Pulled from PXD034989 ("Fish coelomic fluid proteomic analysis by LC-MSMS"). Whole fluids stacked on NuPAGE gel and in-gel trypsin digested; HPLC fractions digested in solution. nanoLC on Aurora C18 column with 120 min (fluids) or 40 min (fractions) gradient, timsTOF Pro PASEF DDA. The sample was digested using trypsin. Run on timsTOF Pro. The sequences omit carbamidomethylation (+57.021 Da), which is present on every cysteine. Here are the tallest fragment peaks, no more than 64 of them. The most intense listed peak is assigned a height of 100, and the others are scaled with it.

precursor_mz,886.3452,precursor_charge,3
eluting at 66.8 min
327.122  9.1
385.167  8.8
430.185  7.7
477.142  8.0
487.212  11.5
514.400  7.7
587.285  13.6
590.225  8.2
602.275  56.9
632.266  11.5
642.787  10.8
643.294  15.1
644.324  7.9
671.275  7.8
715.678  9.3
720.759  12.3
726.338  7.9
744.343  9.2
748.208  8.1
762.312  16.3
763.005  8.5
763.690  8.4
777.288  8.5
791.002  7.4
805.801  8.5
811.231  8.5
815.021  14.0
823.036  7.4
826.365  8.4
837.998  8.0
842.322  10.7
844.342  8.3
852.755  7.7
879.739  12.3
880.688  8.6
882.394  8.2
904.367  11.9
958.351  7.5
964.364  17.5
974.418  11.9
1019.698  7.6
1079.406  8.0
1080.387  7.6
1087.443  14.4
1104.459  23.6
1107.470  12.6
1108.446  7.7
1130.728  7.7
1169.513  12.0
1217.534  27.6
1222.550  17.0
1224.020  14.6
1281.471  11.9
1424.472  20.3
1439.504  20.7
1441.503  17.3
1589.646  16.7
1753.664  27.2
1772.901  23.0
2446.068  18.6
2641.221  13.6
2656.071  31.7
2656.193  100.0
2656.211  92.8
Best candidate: WGWGVGTCAELCSNDSDCPNDEK [99%]
Chemical formula: C108H157N31O42S3 | Calculated mass: 2656.0265 Da | Intensity explained: 28% | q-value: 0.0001 | Precursor neutral mass: 2656.014 Da | Order not shown by the fragments: W1-W3, V5-G6, A9-E10, C12-N14, S16-D17, P19-K23
Fragment ions: b3 430.185, internal CSND 477.142, b4 487.212, y5 602.275, b6 643.294, y12^2+ 720.759, b7-H2O 726.338, b7 744.343, y6 762.312, y13^2+ 777.288, parent-NH3^3+ 880.688, b8 904.367, y8 964.364, y9 1079.406, b10 1104.459, b11 1217.534, y15 1753.664